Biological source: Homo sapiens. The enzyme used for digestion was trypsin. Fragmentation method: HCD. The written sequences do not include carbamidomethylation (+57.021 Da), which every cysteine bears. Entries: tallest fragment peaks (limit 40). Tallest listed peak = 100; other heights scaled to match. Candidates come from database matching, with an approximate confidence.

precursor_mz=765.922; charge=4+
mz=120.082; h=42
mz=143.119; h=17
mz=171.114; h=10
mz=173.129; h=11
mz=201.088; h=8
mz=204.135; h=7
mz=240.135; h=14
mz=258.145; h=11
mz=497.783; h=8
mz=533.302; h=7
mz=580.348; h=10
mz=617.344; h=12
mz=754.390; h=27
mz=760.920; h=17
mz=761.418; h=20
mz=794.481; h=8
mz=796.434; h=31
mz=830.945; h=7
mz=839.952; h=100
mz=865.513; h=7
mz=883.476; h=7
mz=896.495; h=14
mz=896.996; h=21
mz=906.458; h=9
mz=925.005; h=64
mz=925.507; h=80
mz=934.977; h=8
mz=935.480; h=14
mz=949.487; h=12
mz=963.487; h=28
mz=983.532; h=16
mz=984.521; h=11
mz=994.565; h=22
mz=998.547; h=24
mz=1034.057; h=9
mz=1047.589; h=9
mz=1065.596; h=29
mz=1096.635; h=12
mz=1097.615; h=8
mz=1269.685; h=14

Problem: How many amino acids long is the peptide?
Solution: 28 residues in total.

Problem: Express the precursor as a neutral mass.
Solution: Take the m/z, subtract 1.00728, multiply what remains by 4, and you get 3059.659 Da.

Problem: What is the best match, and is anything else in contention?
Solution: (-17.03)-QKVQLTIAEAFGISASSLHLTKPTFFSR
How sure: 0.99

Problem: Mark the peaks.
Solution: 120.082 (F immonium), 143.119 (int(GI-CO)), 171.114 (int(GI)), 201.088 (int(AE)), 240.135 (b2), 258.145 (int(GIS)), 497.783 (b9 2+), 533.302 (b10 2+), 580.348 (b5), 617.344 (y10 2+), 754.390 (y6), 760.920 (y13 2+), 761.418 (parent-H2O 4+), 794.481 (b7), 796.434 (y14 2+), 830.945 (y15-H2O 2+), 839.952 (y15 2+), 865.513 (b8), 896.495 (y16 2+), 896.996 (y16 2+ isotope), 925.005 (y17 2+), 925.507 (y17 2+ isotope), 983.532 (y8), 994.565 (b9), 998.547 (y18 2+), 1034.057 (y19 2+), 1047.589 (b10-H2O), 1065.596 (b10), 1269.685 (b12)

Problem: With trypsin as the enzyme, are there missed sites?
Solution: 1: after K2.